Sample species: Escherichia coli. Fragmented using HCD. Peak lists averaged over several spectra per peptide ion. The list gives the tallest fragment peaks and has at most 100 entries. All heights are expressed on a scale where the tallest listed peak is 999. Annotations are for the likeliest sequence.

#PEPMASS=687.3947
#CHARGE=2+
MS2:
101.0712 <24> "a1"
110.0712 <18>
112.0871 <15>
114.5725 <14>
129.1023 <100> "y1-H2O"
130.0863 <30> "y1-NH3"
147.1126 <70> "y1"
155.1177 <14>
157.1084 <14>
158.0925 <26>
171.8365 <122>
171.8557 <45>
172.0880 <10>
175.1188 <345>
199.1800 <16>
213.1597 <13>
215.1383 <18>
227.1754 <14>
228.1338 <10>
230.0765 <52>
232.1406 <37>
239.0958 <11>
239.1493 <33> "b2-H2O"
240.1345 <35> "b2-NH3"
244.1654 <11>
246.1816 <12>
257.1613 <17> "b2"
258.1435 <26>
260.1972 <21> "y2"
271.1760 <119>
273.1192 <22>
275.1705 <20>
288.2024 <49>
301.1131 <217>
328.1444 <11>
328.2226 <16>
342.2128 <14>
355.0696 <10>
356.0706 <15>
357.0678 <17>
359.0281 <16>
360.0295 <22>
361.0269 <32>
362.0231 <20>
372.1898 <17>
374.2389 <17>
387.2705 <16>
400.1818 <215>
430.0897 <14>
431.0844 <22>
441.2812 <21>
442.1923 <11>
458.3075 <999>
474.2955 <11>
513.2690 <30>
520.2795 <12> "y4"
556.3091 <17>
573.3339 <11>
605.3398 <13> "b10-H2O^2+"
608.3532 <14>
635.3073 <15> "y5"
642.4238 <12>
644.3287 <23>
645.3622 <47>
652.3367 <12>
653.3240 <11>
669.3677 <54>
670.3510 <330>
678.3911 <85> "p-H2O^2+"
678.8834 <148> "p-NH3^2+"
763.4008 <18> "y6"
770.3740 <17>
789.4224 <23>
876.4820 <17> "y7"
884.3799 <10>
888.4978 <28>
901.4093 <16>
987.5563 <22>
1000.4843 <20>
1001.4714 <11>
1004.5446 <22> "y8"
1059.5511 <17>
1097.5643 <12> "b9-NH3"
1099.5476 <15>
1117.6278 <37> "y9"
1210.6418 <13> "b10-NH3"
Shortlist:
#1 QKLQLKDEMLK, very high
Modified residues: none
Monoisotopic mass: 1372.7748 Da
Explained intensity: 17%
Species: Escherichia coli
Stretches of unproven order: Q1-K2, E8-M9